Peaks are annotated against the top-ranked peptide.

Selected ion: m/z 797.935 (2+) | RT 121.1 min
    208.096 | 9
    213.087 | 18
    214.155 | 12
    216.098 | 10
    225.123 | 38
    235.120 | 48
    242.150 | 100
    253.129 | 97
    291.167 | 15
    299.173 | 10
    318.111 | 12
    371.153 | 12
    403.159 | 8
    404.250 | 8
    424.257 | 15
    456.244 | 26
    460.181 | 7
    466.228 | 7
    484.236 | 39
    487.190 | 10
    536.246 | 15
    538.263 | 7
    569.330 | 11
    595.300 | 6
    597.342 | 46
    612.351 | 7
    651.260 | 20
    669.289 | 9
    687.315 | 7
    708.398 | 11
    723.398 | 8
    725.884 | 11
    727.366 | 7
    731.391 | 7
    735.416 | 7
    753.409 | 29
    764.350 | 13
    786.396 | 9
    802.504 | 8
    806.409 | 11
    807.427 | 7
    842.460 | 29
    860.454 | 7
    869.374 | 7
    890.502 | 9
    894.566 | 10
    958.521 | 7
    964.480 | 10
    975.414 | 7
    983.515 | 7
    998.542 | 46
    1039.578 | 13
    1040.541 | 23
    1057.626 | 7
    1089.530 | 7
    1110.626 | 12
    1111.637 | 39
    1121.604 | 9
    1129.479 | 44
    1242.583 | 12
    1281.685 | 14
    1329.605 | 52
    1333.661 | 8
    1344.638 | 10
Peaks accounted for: 291.167 y3, 371.153 b4, 404.250 y4, 456.244 a5, 466.228 b5-H2O, 484.236 b5, 735.416 b8-H2O, 753.409 b8, 842.460 y8, 998.542 y10, 1111.637 y11
Peptide call: SPEGLLGVLGHMLSGK (prob. 90%)
Mods: none | Molecular formula: C70H119N19O21S | Calculated mass: 1593.8549 Da | Intensity explained: 22% | Protein match: Mediator of RNA polymerase II transcription subunit 24 (MED24, O75448) | Position in protein: 431-446 | Protein's organism: Homo sapiens | Observed mass: 1593.855 Da

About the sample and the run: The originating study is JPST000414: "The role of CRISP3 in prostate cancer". Organism(s): Homo sapiens. Sample details: strain: PC3; material: cells; time: 4 hours; extract: whole cell protein. Proteins were proteolysed with trypsin. MS instrument: Q Exactive Plus.